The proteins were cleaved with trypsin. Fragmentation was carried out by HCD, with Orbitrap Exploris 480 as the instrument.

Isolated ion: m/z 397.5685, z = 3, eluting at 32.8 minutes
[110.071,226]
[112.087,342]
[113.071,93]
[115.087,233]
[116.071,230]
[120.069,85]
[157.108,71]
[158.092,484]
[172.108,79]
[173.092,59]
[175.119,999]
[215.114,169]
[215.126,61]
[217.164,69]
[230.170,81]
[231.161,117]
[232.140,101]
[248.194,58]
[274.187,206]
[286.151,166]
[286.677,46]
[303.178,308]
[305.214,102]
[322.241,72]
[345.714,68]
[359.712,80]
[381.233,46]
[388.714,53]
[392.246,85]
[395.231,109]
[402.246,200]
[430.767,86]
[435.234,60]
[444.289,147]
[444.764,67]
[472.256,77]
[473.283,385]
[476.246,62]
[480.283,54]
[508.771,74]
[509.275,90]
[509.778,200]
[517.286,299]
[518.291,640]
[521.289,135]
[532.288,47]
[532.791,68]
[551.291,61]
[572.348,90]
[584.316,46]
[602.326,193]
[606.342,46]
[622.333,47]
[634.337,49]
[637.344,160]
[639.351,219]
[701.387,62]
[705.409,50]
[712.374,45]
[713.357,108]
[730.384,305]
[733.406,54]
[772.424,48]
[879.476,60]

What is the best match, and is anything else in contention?
  (+304.21)-RQEAVAGR, 99%

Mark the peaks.
- immonium R-NH3, 112.087
- y1-H2O, 157.108
- y1-NH3, 158.092
- y1, 175.119
- y2-NH3, 215.114
- b1++, 231.161
- y2, 232.140
- y3-NH3, 286.151
- b2-NH3++, 286.677
- y3, 303.178
- tag ion, 305.214
- b3++, 359.712
- b4++, 395.231
- y4, 402.246
- b5++, 444.764
- y5, 473.283
- b6++, 480.283
- b2-NH3, 572.348
- y6-H2O, 584.316
- y6, 602.326
- b3-NH3, 701.387
- y7-H2O, 712.374
- y7-NH3, 713.357
- y7, 730.384
- b4-NH3, 772.424

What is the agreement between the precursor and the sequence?
Calculated m/z: 397.5690; error: -1.3 ppm.

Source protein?
TNF receptor-associated factor 2 (TRAF2, Q12933), residues 365 to 372.

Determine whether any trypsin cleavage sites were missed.
Total missed: 1 (after R1).